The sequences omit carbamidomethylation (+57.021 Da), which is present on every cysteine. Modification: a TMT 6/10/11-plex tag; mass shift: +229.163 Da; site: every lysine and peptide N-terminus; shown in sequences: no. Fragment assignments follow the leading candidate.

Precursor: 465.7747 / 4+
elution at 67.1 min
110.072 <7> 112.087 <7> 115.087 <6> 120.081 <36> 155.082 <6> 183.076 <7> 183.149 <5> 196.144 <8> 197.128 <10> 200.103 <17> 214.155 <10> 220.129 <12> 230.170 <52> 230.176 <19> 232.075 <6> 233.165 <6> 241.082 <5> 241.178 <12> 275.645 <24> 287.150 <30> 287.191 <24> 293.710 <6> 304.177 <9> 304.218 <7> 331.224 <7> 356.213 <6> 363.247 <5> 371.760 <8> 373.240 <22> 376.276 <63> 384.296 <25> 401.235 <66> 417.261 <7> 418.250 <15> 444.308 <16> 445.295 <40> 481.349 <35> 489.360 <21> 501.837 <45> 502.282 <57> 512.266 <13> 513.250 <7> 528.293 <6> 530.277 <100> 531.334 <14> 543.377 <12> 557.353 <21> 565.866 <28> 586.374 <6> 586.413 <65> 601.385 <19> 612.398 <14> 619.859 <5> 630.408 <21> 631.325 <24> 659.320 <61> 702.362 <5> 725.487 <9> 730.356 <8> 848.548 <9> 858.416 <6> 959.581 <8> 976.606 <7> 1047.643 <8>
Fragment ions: 376.276 y1, 489.360 y2, 586.413 y3, 293.710 y3^2, 371.760 y4^2, 445.295 y5^2, 501.837 y6^2, 565.866 y7^2, 601.385 y8^2, 287.191 b1, 401.235 b2, 530.277 b3, 659.320 b4, 730.356 b5, 858.416 b6, 725.487 y4-17, 363.247 y4-17^2, 557.353 y7-17^2, 512.266 b3-18, 513.250 b3-17, 373.240 a2, 502.282 a3, 631.325 a4, 702.362 a5, 200.103 AQ internal, 304.177 FR internal, 417.261 IFR internal, 112.087 imm(R-17), 120.081 imm(F), 230.170 cleaved tag
Top hit: GNEEAQIFRPLK
Chance of being right: 0.99
PTMs: only the fixed ones
Theoretical neutral mass: 1859.0671 Da
Share of listed intensity explained: 68%
From protein: 116 kDa U5 small nuclear ribonucleoprotein component (EFTUD2, Q15029)
Location: 570-581
Taxon: Homo sapiens

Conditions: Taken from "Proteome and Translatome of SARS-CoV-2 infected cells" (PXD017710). The sample under study is from Homo sapiens. Human cells were infected with SARS-CoV-2 and their proteome and translatome were profiled at 2, 6, 10 and 24 hours after infection. Samples were multiplexed with TMT labelling, with a bridge channel of control sample, and the pooled multiplex was fractionated by high-pH reversed-phase chromatography. The enzyme used for digestion was trypsin. Instrument: Q Exactive HF (fragmentation by HCD).